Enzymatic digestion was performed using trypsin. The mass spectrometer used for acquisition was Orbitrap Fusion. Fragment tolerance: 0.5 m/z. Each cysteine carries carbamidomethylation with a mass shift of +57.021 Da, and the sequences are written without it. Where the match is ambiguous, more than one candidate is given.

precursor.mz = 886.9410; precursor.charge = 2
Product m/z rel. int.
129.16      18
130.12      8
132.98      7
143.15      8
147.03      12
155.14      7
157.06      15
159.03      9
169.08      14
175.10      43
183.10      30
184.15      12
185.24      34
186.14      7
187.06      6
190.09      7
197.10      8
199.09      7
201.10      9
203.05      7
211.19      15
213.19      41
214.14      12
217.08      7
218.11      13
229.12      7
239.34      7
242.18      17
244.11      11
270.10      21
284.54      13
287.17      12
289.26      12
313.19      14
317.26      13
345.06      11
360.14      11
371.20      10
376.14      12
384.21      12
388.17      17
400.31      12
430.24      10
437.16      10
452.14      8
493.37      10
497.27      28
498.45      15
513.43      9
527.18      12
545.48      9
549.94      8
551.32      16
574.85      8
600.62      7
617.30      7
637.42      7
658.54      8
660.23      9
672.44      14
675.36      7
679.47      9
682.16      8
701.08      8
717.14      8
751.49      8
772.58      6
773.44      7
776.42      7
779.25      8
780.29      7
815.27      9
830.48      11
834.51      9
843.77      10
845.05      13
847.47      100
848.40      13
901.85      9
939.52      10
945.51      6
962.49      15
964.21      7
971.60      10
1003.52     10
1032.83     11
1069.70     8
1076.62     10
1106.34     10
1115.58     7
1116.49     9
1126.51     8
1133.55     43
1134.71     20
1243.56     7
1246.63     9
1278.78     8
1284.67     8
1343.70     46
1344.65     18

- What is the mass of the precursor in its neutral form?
  With 1.00728 as the proton mass, (m/z − 1.00728) × 2 = 1771.867 Da.

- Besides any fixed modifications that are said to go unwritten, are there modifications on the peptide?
  No modification to report.

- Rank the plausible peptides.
  LVGCPLGNDPAQYVNR
Conf.: firm

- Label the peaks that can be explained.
  y_7 847.47, y_12 1343.70, y_1 175.10, y_10 1133.55, b_2 213.19, a_2 185.24, b_3 270.10, y_10 M+1 1134.71, y_12 M+1 1344.65, y_3 388.17, a_3 242.18, y_4 551.32, y_8 962.49, y_1-H2O 157.06, y_12^2 672.44, y_7 M+1 848.40, b_5 527.18, y_2 289.26, y_7-NH3 or y_15^2 830.48, y_3-NH3 371.20, b_4 430.24, y_9 or b_11-H2O 1076.62, y_10-NH3 1116.49, y_11 1246.63, b_7-H2O or y_5 679.47, y_10-H2O 1115.58, y_8-NH3 945.51

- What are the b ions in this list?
  b2, b3, b4 and b5.

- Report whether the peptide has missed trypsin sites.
  Missed cleavages: none.

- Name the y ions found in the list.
  y1, y2, y3, y4, y7, y8, y10, y11 and y12.

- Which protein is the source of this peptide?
  Tripeptidyl-peptidase B Serine peptidase MEROPS family S33 (MSMEI_4194, I7GBS9), residues 287 to 302 (other genes whose proteins hold it: 1).